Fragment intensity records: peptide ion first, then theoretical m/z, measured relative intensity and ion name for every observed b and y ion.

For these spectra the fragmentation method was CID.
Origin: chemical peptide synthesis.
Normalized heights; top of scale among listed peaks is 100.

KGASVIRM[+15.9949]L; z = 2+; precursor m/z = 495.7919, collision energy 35
430.2446 13 b8^2
435.2384 13 y3
443.2613 13 b5
548.3225 27 y4
647.3909 13 y5
734.4229 20 y6
805.4600 13 y7
862.4815 100 y8

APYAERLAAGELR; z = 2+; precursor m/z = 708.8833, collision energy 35
288.2030 58 y2
332.1605 4 b3
403.1976 2 b4
443.2669 15 y8^2
474.2671 6 y4
532.2402 3 b5
543.3067 4 y10^2
545.3042 9 y5
565.2855 3 b11^2
616.3413 18 y6
621.8275 1 b12^2
624.8384 13 y11^2
673.3647 5 y12^2
688.3413 10 b6
729.4254 20 y7
801.4254 4 b7
872.4625 9 b8
885.5265 4 y8
943.4996 8 b9
1000.5211 7 b10
1085.6062 1 y10
1129.5636 100 b11
1242.6477 15 b12

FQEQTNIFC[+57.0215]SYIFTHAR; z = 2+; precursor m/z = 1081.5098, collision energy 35
383.2150 7 y3
405.1768 3 b3
484.2627 17 y4
497.7589 1 y8^2
533.2354 4 b4
631.3311 44 y5
634.2831 3 b5
651.3084 2 y10^2
744.4152 25 y6
748.3260 3 b6
764.8719 2 y12^2
815.3958 4 y13^2
861.4101 14 b7
879.4250 11 y14^2
907.4785 16 y7
943.9464 26 y15^2
994.5105 23 y8
1007.9756 3 y16^2
1008.4785 9 b8
1154.5411 42 y9
1168.5092 3 b9
1255.5413 3 b10
1301.6095 100 y10
1414.6936 19 y11
1418.6045 4 b11
1528.7366 21 y12
1531.6886 8 b12
1629.7842 15 y13
1678.7570 3 b13
1757.8428 3 y14
1779.8047 2 b14
1886.8854 4 y15
1916.8636 4 b15
1987.9008 5 b16

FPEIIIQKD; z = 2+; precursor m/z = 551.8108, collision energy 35
245.1284 17 b2
252.1448 2 y4^2
262.1397 19 y2
308.6869 3 y5^2
365.2289 8 y6^2
374.1711 22 b3
390.1983 15 y3
429.7502 6 y7^2
478.2766 100 y8^2
485.2920 23 b8^2
487.2551 34 b4
503.2824 49 y4
600.3392 26 b5
616.3665 41 y5
713.4232 38 b6
729.4505 63 y6
841.4818 51 b7
858.4931 47 y7
955.5459 15 y8
969.5768 2 b8

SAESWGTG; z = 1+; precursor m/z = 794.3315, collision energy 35
288.1190 6 b3
375.1510 4 b4
420.1878 18 y4
507.2198 23 y5
561.2303 68 b5
618.2518 48 b6
636.2624 15 y6
719.2995 100 b7

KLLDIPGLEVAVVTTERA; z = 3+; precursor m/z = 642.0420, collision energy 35
246.1561 7 y2
375.1987 30 y3
388.2191 7 y7^2
470.2973 3 b4
476.2463 53 y4
490.2948 7 b9^2
539.8290 23 b10^2
575.3475 37 b11^2
577.2940 73 y5
583.3813 57 b5
624.8817 57 b12^2
671.3723 3 y13^2
674.4160 93 b13^2
676.3624 60 y6
724.9398 100 b14^2
775.4308 60 y7
839.9849 30 b16^2
846.4680 10 y8
918.0355 13 b17^2
979.5823 7 b9
1078.6506 3 b10
1149.6877 7 b11

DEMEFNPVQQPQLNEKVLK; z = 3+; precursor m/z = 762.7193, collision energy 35
244.1838 1 y4^2
245.0768 7 b2
359.2653 2 y3
376.1173 6 b3
487.3603 4 y4
505.1599 11 b4
534.8242 8 y9^2
598.8535 2 y10^2
616.4028 3 y5
652.2283 7 b5
662.8828 7 y11^2
712.4170 5 y12^2
730.4457 13 y6
817.9648 61 y14^2
843.5298 3 y7
863.3240 2 b7
891.4991 100 y15^2
956.0204 52 y16^2
962.3924 2 b8
964.4464 2 b16^2
971.5884 1 y8
1013.9806 2 b17^2
1021.5406 56 y17^2
1068.6411 9 y9
1070.5226 7 b18^2
1090.4509 2 b9
1196.6997 1 y10
1218.5095 2 b10

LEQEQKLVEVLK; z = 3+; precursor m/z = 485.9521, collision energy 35
243.1339 19 b2
260.1969 2 y2
350.7338 4 y6^2
359.2653 4 y3
371.1925 3 b3
378.6980 2 b6^2
414.7813 2 y7^2
435.2400 5 b7^2
478.8106 11 y8^2
500.2351 3 b4
543.3319 7 y9^2
549.2955 2 b9^2
587.3763 16 y5
598.8297 51 b10^2
607.3611 100 y10^2
628.2937 5 b5
671.8824 57 y11^2
700.4603 8 y6
756.3887 3 b6
869.4727 2 b7